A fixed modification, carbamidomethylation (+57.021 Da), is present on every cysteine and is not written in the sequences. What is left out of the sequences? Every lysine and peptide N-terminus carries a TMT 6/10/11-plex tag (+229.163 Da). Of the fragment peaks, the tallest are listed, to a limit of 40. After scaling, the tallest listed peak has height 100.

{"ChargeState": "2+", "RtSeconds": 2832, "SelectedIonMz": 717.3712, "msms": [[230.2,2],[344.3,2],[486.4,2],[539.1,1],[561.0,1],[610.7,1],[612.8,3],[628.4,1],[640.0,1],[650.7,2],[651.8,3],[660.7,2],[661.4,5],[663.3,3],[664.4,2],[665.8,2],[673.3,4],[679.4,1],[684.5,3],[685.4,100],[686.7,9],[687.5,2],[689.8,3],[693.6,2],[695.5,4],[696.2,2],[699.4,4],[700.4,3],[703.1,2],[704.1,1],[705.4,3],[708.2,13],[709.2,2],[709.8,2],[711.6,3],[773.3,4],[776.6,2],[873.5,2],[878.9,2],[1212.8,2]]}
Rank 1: STQDYM[Oxidation]SK (0.90)
Modifications: oxidation on M6
Calculated mass: 1432.7274 Da
Mass error: +0.3 ppm
Explained intensity: 11%
Backbone bonds with an ion: 1 of 7
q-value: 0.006
Protein: Nucleoprotein TPR (PAPYR_10645, A0ABQ8U850)
Residues: 215-222
Observed mass: 1432.728 Da
Order not fixed by the main ion series: S1-D4, Y5-K8
Explained peaks: b4 661.4, prec-H2O++ 708.2, y4 773.3

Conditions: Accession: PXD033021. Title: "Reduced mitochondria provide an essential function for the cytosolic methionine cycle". The sample was taken from Paratrimastix pyriformis. Experimental condition: material: cells; tmt channels: differential centrifugation subcellular fractions (LOPIT). The protein sample was treated with trypsin for digestion. The instrument was Orbitrap Fusion, and the fragmentation method was CID. Low-resolution MS/MS; allow 0.5 m/z on fragment masses.